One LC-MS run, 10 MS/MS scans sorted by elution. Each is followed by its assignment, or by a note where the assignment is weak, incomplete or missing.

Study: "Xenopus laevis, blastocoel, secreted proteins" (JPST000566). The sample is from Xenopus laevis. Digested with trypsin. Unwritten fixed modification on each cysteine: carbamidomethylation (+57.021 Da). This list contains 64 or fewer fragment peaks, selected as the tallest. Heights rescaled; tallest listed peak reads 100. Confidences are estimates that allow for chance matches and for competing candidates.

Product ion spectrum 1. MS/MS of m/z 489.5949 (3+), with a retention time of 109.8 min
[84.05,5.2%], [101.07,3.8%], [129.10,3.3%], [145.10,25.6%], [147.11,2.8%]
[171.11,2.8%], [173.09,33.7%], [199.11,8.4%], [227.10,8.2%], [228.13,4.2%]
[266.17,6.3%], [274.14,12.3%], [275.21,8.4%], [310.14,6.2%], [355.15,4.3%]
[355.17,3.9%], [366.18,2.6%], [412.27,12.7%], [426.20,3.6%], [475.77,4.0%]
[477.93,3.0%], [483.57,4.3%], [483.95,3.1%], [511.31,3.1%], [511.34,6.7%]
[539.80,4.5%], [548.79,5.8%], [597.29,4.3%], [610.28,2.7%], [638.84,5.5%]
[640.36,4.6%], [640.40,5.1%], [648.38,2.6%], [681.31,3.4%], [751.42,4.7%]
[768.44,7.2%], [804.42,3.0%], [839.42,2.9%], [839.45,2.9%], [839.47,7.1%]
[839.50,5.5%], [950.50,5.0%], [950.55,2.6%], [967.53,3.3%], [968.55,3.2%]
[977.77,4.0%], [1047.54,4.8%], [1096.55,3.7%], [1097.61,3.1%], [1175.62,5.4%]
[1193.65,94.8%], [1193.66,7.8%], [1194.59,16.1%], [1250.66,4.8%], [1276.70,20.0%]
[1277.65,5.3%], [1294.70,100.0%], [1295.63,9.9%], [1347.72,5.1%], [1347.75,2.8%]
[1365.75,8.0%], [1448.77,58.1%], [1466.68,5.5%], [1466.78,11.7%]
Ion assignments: immonium E-H2O 84.05, immonium Q 101.07, y1-H2O 129.10, a2 145.10, y1 147.11, internal-TP-CO 171.11, b2 173.09, internal-TP 199.11, internal-PE 227.10, internal-HK 266.17, b3 274.14, y2 275.21, internal-PEQ 355.17, internal-EVH 366.18, y3 412.27, internal-PEQA 426.20, y8-NH3++ 475.77, y4 511.34, y9-H2O++ 539.80, y9++ 548.79, b6-H2O 610.28, y11-H2O++ 638.84, y5 640.36, b7-H2O 681.31, y6-NH3 751.42, y6 768.44, y7 839.47, y8-NH3 950.50, y8 967.53, y9 1096.55, y10-H2O 1175.62, y10 1193.65, y11-H2O 1276.70, y11-NH3 1277.65, y11 1294.70, y12-H2O 1347.72, y12 1365.75, precursor 1466.78
Candidate: TATPEQAQEVHKK
Assignment confidence: 99%

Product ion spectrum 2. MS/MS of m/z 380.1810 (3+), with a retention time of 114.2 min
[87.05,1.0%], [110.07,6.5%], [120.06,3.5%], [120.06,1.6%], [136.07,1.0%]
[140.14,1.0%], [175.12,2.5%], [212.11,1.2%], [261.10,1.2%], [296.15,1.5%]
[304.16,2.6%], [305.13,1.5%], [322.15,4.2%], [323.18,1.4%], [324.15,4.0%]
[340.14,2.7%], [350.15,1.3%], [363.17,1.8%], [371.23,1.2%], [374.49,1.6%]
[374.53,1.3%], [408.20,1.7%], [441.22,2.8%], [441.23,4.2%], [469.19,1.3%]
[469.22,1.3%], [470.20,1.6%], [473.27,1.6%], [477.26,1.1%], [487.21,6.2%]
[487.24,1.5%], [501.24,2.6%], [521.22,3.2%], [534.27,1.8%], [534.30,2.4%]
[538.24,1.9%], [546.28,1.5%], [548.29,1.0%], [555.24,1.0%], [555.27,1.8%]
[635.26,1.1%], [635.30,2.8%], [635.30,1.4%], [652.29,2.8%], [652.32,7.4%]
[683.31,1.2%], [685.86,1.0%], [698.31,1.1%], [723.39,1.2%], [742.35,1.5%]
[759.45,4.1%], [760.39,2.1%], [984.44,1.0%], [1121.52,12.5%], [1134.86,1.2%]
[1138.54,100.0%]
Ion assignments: immonium N 87.05, immonium H 110.07, immonium Y 136.07, y1 175.12, y3-H2O++ 212.11, a2 296.15, y2 304.16, b2 324.15, y6++ 408.20, y3 441.22, b3 487.21, y7++ 501.24, y4-NH3 538.24, y4 555.27, y5-NH3 635.30, y5 652.32, b5 698.31, y7-NH3 984.44, precursor 1138.54
Candidate: HWYPNHER
Assignment confidence: 99%

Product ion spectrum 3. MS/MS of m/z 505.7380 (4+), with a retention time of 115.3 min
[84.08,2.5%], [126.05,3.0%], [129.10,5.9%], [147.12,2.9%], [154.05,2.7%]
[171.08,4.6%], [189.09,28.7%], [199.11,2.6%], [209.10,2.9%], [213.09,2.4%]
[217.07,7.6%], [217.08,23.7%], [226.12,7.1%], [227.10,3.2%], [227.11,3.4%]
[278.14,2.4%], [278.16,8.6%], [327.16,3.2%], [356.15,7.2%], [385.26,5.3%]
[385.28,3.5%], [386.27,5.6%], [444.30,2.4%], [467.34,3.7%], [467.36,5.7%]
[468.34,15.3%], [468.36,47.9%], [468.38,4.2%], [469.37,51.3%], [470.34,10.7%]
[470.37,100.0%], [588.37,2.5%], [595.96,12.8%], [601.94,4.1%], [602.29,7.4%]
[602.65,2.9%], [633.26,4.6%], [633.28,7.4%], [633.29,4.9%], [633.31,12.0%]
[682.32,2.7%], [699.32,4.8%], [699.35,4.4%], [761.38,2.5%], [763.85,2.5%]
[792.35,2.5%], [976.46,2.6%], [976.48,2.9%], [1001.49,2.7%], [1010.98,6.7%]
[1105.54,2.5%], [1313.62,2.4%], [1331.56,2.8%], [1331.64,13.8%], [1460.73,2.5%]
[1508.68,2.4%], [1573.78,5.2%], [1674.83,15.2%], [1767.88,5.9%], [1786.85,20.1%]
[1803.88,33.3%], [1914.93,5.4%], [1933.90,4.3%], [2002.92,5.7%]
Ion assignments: immonium K-NH3 84.08, y1-H2O 129.10, y1 147.12, a2 189.09, b2 217.08, y2 278.16, internal-PEE 356.15, y15+++ 601.94, y5 633.29, y6 761.38, y8 976.48, y9 1105.54, y11-H2O 1313.62, y11 1331.64, y13 1573.78, y14 1674.83, y15-NH3 1786.85, y15 1803.88, y16-H2O 1914.93
Candidate: SEETNKPEETNKPEEMK
Assignment confidence: 99%

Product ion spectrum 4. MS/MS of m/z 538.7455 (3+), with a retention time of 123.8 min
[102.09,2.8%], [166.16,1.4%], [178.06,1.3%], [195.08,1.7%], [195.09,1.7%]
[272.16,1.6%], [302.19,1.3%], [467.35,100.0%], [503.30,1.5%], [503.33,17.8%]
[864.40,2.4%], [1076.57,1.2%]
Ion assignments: none made
Candidate: unassigned

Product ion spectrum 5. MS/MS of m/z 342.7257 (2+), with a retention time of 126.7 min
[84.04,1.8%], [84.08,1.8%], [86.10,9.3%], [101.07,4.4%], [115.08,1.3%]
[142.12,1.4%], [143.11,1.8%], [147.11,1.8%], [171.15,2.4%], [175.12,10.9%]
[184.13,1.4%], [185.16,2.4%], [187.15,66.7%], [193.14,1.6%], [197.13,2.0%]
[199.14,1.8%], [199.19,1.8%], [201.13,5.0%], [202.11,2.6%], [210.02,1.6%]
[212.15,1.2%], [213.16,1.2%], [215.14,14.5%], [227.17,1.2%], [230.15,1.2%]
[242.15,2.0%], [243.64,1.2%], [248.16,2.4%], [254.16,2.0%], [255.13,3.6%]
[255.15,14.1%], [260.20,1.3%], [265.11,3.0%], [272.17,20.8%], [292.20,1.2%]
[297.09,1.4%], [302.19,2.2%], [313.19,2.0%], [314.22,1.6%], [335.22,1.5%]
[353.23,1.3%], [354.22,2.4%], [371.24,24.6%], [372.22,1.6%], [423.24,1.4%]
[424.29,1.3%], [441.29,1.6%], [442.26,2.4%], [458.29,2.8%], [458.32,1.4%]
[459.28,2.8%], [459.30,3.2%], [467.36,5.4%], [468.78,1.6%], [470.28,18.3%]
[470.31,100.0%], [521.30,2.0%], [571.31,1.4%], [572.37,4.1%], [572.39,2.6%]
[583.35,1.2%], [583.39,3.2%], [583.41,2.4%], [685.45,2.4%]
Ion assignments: none made
Candidate: no confident match

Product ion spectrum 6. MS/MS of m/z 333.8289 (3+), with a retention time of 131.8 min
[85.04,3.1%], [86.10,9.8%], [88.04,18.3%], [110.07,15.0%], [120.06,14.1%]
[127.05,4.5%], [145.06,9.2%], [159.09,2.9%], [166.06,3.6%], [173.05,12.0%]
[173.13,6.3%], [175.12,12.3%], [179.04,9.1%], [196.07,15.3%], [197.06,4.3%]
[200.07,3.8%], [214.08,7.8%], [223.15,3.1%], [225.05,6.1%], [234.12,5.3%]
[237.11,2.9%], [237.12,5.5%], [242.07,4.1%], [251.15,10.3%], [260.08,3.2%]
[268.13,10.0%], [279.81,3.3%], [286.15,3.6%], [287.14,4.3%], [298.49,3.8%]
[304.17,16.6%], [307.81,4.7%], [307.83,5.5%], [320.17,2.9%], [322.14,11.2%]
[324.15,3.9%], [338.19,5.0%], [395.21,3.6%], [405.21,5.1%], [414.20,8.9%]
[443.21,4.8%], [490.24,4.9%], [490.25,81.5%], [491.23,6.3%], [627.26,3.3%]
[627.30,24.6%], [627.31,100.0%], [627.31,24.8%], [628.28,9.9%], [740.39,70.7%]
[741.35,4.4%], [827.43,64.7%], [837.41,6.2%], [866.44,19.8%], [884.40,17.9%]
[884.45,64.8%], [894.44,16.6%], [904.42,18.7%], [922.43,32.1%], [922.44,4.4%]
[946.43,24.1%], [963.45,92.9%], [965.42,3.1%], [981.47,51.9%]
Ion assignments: immonium L/I 86.10, a1 88.04, immonium H 110.07, a2 145.06, immonium W 159.09, b2 173.05, y1 175.12, y3-NH3++ 237.11, b3-H2O 242.07, b3 260.08, y2-H2O 286.15, y2-NH3 287.14, y2 304.17, internal-SIH-H2O 320.17, internal-SIH 338.19, internal-GSIH 395.21, y6-H2O++ 405.21, y6++ 414.20, y3 490.24, y4 627.30, y5 740.39, y6 827.43, y7-H2O 866.44, y7 884.45
Candidate: DGSIHWER
Assignment confidence: 99%

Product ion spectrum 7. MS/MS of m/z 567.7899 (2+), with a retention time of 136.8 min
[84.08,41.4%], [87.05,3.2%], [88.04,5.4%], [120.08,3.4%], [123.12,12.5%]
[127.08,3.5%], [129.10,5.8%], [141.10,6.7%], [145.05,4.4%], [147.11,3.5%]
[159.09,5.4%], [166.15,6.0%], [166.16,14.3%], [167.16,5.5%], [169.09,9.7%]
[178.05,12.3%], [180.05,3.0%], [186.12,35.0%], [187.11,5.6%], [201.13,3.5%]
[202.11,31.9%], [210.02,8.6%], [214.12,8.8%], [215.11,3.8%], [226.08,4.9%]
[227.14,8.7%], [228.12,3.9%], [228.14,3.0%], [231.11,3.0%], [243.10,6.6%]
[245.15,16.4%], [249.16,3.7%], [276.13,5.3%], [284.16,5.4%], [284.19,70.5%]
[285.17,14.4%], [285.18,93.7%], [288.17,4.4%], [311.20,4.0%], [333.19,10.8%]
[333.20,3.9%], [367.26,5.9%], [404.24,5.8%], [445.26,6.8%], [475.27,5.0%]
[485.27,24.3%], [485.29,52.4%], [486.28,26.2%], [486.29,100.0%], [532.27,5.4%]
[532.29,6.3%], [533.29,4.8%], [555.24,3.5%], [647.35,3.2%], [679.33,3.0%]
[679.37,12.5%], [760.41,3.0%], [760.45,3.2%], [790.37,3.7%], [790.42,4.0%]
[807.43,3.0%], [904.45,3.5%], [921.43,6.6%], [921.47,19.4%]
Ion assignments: immonium K-NH3 84.08, a1 87.05, immonium F 120.08, y1-H2O 129.10, y1 147.11, immonium W 159.09, a2 186.12, b2 214.12, y2 333.19, y3 404.24, y4 475.27, y5 532.29, y6 679.37, y7-NH3 790.37, y7 807.43, y8-NH3 904.45, y8 921.47
Candidate: NVNQFGAAWK
Assignment confidence: 99%

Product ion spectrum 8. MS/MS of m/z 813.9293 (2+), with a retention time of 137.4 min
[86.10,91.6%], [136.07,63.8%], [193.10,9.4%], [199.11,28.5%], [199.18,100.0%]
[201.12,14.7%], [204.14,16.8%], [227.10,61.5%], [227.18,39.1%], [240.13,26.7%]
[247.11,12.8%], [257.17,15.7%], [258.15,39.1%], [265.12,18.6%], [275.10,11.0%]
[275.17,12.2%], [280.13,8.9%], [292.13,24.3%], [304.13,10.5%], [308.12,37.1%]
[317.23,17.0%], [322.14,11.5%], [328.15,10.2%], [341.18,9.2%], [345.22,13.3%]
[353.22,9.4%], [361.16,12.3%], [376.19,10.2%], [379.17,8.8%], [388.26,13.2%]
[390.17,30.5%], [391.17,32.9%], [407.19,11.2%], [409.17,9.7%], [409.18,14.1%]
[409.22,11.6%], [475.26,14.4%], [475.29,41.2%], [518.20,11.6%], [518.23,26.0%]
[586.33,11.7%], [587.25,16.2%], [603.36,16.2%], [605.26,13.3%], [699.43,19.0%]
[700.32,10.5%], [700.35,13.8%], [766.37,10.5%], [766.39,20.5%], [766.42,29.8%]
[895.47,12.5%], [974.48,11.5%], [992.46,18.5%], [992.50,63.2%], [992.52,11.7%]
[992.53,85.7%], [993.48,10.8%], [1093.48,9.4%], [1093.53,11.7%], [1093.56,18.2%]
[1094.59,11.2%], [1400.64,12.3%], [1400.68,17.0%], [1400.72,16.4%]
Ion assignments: immonium L/I 86.10, immonium Y 136.07, internal-TP 199.11, a2 199.18, internal-LS 201.12, internal-PE 227.10, b2 227.18, internal-YT-H2O 247.11, y2-H2O 257.17, y2-NH3 258.15, internal-YT 265.12, y2 275.17, internal-YQ 292.13, internal-GYT-H2O 304.13, internal-SGY 308.12, internal-GYT 322.14, internal-TPE 328.15, b4-H2O 353.22, internal-YQS-H2O 361.16, internal-YQS 379.17, y3 388.26, internal-PEY 390.17, y4 475.29, internal-PEYQ 518.23, y5-NH3 586.33, y5 603.36, internal-PEYQS 605.26, y6 766.42, y7 895.47, y8-H2O 974.48, y8 992.50, y9 1093.56, y12 1400.68
Candidate: LLSGYTPEYQSLQK
Assignment confidence: 99%

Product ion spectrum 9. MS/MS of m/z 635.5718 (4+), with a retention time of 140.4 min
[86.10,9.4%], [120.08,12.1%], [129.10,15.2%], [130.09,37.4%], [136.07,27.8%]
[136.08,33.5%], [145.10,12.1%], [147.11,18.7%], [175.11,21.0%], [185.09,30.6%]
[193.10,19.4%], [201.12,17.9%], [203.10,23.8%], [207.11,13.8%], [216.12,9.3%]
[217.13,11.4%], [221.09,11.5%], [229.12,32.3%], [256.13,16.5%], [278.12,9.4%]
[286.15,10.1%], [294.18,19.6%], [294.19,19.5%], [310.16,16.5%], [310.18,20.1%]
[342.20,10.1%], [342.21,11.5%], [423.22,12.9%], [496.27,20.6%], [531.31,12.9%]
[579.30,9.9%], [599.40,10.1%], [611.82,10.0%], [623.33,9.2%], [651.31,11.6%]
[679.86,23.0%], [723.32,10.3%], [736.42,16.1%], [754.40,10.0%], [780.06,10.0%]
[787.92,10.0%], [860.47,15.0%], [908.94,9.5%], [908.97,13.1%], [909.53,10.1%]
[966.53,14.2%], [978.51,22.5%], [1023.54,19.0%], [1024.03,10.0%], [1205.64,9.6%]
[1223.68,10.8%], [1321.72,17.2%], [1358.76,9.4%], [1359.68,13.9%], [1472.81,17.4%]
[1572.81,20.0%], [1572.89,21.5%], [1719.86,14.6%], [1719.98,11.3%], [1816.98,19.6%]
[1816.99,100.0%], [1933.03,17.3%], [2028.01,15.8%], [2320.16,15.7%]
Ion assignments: immonium L/I 86.10, immonium F 120.08, y1-NH3 130.09, immonium Y 136.08, y1 147.11, a2 175.11, b2-H2O 185.09, b2 203.10, b3-H2O 256.13, y2 310.18, y3 496.27, y9++ 623.33, y10++ 679.86, b7 723.32, y11++ 736.42, y13++ 860.47, y14++ 908.97, y15++ 966.53, y16++ 1023.54, y10 1358.76, y12 1572.81, y13 1719.86, y14 1816.98, y16-H2O 2028.01, y19-NH3 2320.16
Candidate: TTAGYNDPFTLLNRHNEVWYK
Assignment confidence: 98%

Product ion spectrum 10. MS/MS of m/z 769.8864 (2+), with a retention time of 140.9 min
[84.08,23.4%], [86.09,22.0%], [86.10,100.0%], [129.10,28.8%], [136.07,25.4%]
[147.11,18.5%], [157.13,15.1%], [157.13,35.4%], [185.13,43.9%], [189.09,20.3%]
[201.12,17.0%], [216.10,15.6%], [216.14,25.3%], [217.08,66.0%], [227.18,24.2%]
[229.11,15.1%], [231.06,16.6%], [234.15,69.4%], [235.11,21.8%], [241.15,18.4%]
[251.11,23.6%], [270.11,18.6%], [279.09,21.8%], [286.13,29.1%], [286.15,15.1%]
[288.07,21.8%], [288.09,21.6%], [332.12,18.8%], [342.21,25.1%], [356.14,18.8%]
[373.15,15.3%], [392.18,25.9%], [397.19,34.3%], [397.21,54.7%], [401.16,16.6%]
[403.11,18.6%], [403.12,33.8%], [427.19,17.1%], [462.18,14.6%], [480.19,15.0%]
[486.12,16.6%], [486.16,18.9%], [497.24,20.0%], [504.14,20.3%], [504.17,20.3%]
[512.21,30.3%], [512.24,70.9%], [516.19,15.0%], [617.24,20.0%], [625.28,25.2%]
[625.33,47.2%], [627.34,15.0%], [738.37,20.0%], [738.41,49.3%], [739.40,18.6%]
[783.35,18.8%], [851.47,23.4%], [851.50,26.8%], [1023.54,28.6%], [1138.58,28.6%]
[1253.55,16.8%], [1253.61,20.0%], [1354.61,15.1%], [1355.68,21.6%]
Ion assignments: immonium K-NH3 84.08, immonium L/I 86.10, y1 147.11, a2 157.13, b2 185.13, y2-H2O 216.14, y2 234.15, internal-GDI 286.15, internal-LDY 392.18, y3 397.21, internal-DGDI 401.16, internal-DDGD 403.12, y4 512.24, y5 625.33, y6 738.41, b8-H2O 783.35, y7 851.50, y9 1023.54, y10 1138.58, y11 1253.61
Candidate: LATDDGDILLDYSK
Assignment confidence: 99%